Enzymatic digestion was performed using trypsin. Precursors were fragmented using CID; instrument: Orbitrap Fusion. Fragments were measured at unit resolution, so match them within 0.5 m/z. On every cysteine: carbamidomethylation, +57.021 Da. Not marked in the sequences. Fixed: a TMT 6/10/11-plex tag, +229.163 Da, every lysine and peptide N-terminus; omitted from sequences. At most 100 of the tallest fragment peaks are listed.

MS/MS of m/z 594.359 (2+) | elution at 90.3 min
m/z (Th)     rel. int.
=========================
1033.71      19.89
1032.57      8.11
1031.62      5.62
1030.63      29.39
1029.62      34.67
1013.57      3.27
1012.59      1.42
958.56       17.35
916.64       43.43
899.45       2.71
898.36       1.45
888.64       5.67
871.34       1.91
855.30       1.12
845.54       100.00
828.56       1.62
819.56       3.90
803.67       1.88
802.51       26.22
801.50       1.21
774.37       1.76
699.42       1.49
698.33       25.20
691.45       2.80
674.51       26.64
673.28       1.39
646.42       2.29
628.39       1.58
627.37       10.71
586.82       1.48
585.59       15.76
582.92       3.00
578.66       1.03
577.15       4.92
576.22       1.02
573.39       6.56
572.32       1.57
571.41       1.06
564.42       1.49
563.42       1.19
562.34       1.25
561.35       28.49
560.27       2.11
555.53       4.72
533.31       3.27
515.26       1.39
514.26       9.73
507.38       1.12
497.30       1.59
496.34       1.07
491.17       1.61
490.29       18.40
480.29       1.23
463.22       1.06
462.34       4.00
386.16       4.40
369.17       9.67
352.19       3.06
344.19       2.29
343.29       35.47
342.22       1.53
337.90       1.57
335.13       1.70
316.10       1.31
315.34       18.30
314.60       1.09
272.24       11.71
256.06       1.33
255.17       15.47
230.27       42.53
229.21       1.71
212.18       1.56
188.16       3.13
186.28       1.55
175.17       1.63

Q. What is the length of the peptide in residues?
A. 8 residues in total.

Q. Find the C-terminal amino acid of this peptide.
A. R = arginine.

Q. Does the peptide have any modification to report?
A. No modification to report.

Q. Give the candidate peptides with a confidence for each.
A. IFAIQNPR, 0.99

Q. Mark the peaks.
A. 255.17 = y2-NH3; 272.24 = y2; 315.34 = a1; 343.29 = b1; 369.17 = y3-NH3; 386.16 = y3; 462.34 = a2; 490.29 = b2; 491.17 = b2+i; 514.26 = y4; 515.26 = y4+i; 533.31 = a3; 561.35 = b3; 562.34 = b3+i; 585.59 = p-H2O(2+); 627.37 = y5; 628.39 = y5+i; 646.42 = a4; 674.51 = b4; 698.33 = y6; 699.42 = y6+i; 802.51 = b5; 803.67 = b5+i; 845.54 = y7; 888.64 = a6; 899.45 = b6-NH3; 916.64 = b6; 1013.57 = b7

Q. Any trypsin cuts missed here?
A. Missed sites: 0.

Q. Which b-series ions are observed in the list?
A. b1, b2, b3, b4, b5, b6 and b7.